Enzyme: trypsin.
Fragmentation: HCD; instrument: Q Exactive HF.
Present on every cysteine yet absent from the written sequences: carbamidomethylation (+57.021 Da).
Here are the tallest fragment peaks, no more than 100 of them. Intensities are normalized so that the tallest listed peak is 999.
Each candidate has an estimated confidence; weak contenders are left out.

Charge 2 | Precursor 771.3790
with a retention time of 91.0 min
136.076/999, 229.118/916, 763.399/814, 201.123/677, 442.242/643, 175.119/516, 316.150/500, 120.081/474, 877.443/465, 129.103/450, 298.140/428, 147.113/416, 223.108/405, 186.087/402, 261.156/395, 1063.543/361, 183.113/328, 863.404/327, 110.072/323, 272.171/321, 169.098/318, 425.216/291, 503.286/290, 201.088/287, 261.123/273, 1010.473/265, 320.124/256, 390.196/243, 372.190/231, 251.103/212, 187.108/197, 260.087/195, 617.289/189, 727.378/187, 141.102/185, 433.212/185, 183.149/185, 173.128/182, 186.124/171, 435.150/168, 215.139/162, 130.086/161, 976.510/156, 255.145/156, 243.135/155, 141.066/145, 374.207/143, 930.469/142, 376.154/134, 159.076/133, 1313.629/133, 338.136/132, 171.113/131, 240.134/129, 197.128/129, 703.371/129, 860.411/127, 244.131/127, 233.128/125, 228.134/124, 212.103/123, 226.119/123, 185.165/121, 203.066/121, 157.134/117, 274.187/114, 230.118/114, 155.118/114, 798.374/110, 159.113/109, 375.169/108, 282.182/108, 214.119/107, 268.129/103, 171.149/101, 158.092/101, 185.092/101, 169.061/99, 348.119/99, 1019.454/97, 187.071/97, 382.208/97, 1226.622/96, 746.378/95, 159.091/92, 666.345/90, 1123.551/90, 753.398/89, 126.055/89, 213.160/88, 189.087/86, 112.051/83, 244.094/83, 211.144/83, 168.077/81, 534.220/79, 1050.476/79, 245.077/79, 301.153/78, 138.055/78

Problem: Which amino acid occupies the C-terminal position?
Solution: K (lysine).

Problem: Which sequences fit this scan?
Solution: LDSYSVNPYLENK (0.99)

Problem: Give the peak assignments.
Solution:
- 147.113: y1 +K
- 261.156: y2 +N
- 390.196: y3 +E
- 503.286: y4 +L
- 666.345: y5 +Y
- 763.399: y6 +P
- 877.443: y7 +N
- 976.510: y8 +V
- 1063.543: y9 +S
- 1313.629: y11 +SY
- 229.118: b2 +LD
- 316.150: b3 +S
- 129.103: y1-H2O
- 130.086: y1-NH3
- 244.131: y2-NH3
- 372.190: y3-H2O
- 746.378: y6-NH3
- 860.411: y7-NH3
- 298.140: b3-H2O
- 201.123: a2
- 301.153: SVN internal
- 320.124: SYS-H2O internal
- 338.136: SYS internal
- 374.207: PYL internal
- 375.169: NPY internal
- 617.289: PYLEN internal
- 136.076: Imm-Y